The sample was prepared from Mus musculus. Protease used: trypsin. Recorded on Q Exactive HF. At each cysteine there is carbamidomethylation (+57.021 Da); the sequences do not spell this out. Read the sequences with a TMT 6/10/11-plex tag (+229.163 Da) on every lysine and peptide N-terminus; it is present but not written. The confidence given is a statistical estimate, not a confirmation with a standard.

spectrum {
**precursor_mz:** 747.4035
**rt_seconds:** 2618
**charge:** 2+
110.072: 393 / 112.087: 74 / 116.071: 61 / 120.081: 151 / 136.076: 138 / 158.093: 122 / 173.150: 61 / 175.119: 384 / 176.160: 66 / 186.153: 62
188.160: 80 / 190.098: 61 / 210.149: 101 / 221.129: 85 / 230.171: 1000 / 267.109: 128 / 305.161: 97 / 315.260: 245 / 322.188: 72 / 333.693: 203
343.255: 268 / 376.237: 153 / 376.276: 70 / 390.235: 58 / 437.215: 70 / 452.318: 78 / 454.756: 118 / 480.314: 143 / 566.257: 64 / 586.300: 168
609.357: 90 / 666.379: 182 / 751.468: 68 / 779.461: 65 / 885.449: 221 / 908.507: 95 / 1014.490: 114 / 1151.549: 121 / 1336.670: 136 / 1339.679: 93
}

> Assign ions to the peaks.
- cleaved tag, 230.171
- immonium H, 110.072
- y1, 175.119
- b1, 343.255
- a1, 315.260
- y7, 885.449
- b4, 666.379
- y4, 586.300
- immonium F, 120.081
- b2, 480.314
- immonium Y, 136.076
- int(HE), 267.109
- y1-NH3, 158.093
- y9, 1151.549
- b6^2, 454.756
- y8, 1014.490
- y2-NH3, 305.161
- b6, 908.507
- b3, 609.357
- a2, 452.318
- immonium R-NH3, 112.087
- y2, 322.188
- int(HEGI), 437.215
- a5, 751.468
- b5, 779.461
- b5^2, 390.235

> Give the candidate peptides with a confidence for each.
LHEGIEYTFR
Estimated confidence: 0.99

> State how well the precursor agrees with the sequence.
Compared with the calculated m/z (747.4011), the error amounts to +3.2 ppm.

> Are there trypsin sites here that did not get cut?
The peptide contains none.